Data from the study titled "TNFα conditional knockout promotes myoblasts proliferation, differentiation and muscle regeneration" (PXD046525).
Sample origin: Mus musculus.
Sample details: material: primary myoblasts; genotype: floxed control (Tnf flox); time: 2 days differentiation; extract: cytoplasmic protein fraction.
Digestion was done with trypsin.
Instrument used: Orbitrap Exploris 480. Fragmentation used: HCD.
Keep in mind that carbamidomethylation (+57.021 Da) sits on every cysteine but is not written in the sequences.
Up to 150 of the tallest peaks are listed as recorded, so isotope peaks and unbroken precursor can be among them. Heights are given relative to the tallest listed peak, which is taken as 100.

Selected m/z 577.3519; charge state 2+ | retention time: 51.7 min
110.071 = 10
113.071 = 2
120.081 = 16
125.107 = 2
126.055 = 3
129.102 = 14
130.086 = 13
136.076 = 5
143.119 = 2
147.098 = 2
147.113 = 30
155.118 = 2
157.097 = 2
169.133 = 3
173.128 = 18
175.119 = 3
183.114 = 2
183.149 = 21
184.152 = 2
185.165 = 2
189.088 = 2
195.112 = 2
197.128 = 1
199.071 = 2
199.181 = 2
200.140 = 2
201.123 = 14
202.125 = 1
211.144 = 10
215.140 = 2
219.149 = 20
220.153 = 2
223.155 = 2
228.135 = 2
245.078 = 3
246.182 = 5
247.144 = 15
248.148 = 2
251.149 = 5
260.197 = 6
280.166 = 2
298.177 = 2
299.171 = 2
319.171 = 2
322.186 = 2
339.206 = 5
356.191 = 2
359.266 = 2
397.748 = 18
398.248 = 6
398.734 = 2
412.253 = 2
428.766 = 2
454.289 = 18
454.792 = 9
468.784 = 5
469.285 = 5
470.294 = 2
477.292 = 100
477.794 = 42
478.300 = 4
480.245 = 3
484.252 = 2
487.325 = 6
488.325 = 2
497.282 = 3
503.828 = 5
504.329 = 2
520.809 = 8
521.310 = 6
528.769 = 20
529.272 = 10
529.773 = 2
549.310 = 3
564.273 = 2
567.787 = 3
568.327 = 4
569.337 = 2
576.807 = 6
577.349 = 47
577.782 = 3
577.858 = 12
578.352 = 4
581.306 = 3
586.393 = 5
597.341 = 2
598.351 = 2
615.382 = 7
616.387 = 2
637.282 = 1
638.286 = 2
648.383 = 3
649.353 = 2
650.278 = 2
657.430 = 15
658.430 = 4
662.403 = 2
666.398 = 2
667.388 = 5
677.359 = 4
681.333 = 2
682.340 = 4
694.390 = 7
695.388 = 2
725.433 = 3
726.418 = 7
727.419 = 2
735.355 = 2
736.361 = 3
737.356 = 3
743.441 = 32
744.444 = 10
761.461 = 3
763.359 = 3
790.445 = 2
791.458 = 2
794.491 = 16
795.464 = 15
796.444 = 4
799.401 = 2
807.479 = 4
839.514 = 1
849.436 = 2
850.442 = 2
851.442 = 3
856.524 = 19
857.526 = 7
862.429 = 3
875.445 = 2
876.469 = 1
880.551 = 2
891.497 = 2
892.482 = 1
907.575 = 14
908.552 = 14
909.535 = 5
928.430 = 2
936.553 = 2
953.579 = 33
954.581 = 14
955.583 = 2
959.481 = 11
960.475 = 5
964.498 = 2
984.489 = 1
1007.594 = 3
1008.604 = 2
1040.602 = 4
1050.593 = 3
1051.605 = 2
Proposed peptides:
  LSPLQQNLLK [0.99]
Modifications: none | Elemental formula: C52H92N14O15 | Theoretical neutral mass: 1152.6867 Da | Matched intensity: 53% | Cleavages seen: 8 of 9 | Protein match: UDP-glucose:glycoprotein glucosyltransferase 1 (Uggt1, Q6P5E4) | Observed mass: 1152.689 Da | Stretches of unproven order: N7-L8
Peaks accounted for: 129.102 = y1-H2O | 130.086 = y1-NH3 | 147.113 = y1 | 173.128 = a2 | 183.114 = b2-H2O | 183.149 = int(PL-CO) | 184.152 = int(PL-CO) isotope | 200.140 = int(NL-CO) | 201.123 = b2 | 202.125 = b2 isotope | 211.144 = int(PL) | 228.135 = int(NL) | 260.197 = y2 | 280.166 = b3-H2O | 298.177 = b3 | 356.191 = int(QNL) | 428.766 = y7²⁺ | 468.784 = y8-NH3²⁺ | 469.285 = y8-NH3²⁺ isotope | 477.292 = y8²⁺ | 477.794 = y8²⁺ isotope | 478.300 = y8²⁺ 2nd isotope | 484.252 = int(LQQN) | 487.325 = y4 | 488.325 = y4 isotope | 520.809 = y9²⁺ | 521.310 = y9²⁺ isotope | 577.349 = precursor²⁺ | 581.306 = int(PLQQN) | 598.351 = y5-NH3 | 615.382 = y5 | 616.387 = y5 isotope | 694.390 = int(PLQQNL) | 695.388 = int(PLQQNL) isotope | 726.418 = y6-NH3 | 727.419 = y6-NH3 isotope | 743.441 = y6 | 744.444 = y6 isotope | 856.524 = y7 | 857.526 = y7 isotope | 936.553 = y8-NH3 | 953.579 = y8 | 954.581 = y8 isotope | 955.583 = y8 2nd isotope | 1007.594 = b9 | 1008.604 = b9 isotope | 1040.602 = y9